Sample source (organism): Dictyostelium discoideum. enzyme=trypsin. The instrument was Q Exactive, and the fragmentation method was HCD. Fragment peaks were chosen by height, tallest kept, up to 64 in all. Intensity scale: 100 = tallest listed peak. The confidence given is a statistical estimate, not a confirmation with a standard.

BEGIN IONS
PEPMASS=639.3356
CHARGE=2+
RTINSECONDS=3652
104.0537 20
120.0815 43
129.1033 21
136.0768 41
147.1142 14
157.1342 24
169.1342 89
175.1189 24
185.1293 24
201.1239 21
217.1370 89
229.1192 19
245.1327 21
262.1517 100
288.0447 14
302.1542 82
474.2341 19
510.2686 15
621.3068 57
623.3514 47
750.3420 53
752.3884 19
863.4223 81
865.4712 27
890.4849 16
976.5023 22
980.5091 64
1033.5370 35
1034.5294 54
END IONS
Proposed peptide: LMGLLEFPDSR, 99%
PTMs: none; Precursor error: +6.3 ppm; Share of listed intensity explained: 56%; Backbone bonds with an ion: 8 of 10; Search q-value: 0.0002; From protein: RNA-binding region RNP-1 domain-containing protein (DDB_G0278105, Q54YS7); Location: 473-483; Precursor neutral mass: 1276.657 Da; Residues whose order the peaks leave open: L1-M2, P8-D9
Annotation: 104.0537 = immonium M | 120.0815 = immonium F | 175.1189 = y1 | 217.1370 = a2 | 245.1327 = b2 | 262.1517 = y2 | 302.1542 = b3 | 474.2341 = y4 | 621.3068 = y5 | 750.3420 = y6 | 863.4223 = y7 | 976.5023 = y8 | 1033.5370 = y9